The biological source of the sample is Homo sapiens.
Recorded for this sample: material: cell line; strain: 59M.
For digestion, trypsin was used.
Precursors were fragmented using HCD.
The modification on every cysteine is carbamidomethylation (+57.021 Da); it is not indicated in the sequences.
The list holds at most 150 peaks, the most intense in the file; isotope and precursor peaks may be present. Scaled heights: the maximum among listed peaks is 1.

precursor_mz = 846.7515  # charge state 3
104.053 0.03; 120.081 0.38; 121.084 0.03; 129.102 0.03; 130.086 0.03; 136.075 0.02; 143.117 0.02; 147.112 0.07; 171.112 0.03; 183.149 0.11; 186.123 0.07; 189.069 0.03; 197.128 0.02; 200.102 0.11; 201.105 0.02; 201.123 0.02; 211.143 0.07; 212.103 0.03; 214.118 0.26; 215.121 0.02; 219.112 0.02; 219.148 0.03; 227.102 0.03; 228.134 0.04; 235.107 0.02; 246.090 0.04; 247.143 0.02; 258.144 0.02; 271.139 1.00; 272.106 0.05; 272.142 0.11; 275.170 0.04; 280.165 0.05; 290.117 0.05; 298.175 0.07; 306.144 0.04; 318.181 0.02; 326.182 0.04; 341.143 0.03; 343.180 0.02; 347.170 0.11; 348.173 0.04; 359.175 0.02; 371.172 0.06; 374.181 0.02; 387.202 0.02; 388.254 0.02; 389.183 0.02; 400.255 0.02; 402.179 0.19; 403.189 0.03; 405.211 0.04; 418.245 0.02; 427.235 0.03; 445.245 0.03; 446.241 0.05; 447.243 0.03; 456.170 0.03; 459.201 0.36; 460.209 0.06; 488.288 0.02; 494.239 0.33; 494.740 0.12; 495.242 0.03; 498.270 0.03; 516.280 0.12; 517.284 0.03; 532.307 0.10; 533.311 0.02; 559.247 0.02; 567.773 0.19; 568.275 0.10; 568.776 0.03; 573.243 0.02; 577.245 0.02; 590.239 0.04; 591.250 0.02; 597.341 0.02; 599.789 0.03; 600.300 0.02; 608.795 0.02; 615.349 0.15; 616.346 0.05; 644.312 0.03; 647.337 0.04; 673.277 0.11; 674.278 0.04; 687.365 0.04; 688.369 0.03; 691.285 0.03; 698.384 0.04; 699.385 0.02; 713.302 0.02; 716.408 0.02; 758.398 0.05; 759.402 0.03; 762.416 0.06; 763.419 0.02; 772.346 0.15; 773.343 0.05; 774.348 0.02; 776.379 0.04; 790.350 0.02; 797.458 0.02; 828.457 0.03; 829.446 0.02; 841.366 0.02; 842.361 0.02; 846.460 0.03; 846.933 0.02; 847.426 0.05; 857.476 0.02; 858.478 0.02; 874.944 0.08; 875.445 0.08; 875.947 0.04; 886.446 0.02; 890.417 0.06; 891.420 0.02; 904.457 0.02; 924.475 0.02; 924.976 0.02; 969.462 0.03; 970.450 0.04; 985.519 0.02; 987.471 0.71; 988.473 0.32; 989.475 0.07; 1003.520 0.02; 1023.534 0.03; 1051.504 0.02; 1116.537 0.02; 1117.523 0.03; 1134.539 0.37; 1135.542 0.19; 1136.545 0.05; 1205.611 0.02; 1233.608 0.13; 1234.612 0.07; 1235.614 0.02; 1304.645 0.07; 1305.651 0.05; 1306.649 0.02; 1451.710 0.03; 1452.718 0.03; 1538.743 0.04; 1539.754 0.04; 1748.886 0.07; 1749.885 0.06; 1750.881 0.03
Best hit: (carb)-GIGMGMTVPISFAVFPNEDGSLQK
Assignment confidence: firm, 99%
Mods: carbamylation on the N-terminus
Formula: C112H176N28O35S2
Calculated monoisotopic mass: 2537.2294 Da
Precursor mass error: +1.3 ppm
Observed mass: 2537.233 Da
Marked peaks:
104.053,immonium M
120.081,immonium F
121.084,immonium F M+1
129.102,y1-H2O
130.086,y1-NH3
143.117,internal IG-CO
147.112,y1
171.112,internal IG
183.149,internal PI-CO
186.123,a2
189.069,internal GM
197.128,internal VP
201.123,internal TV
211.143,internal PI
212.103,internal PN
214.118,b2
215.121,b2 M+1
219.112,internal FA
219.148,internal VF-CO
235.107,internal SF
246.090,internal GMG
247.143,internal VF
258.144,y2-NH3
271.139,b3
272.106,internal GMT-H2O
272.142,b3 M+1
275.170,y2
280.165,internal TVP-H2O
290.117,internal GMT
298.175,internal TVP
306.144,internal SFA
318.181,internal FAV
341.143,internal PNE
359.175,internal IGMG
374.181,a4
388.254,y3
389.183,internal GMTV
402.179,b4
405.211,internal SFAV
445.245,internal PISF
456.170,internal PNED
459.201,b5
494.239,y9++
494.740,y9++ M+1
495.242,y9++ M+2
516.280,internal PISFA
517.284,internal PISFA M+1
532.307,y5
533.311,y5 M+1
567.773,y10++
568.275,y10++ M+1
568.776,y10++ M+2
590.239,b6
608.795,y11-NH3++
615.349,internal PISFAV
644.312,y12-NH3++
647.337,y6
673.277,b7-H2O
674.278,b7-H2O M+1
691.285,b7
772.346,b8-H2O
773.343,b8-H2O M+1
774.348,b8-H2O M+2
776.379,y7
790.350,b8
874.944,y16++
875.445,y16++ M+1
875.947,y16++ M+2
890.417,y8
891.420,y8 M+1
924.475,y17++
924.976,y17++ M+1
969.462,y9-H2O
970.450,y9-NH3
987.471,y9
988.473,y9 M+1
989.475,y9 M+2
1116.537,y10-H2O
1134.539,y10
1135.542,y10 M+1
1136.545,y10 M+2
1233.608,y11
1234.612,y11 M+1
1235.614,y11 M+2
1304.645,y12
1305.651,y12 M+1
1306.649,y12 M+2
1451.710,y13
1452.718,y13 M+1
1538.743,y14
1539.754,y14 M+1
1748.886,y16
1749.885,y16 M+1
1750.881,y16 M+2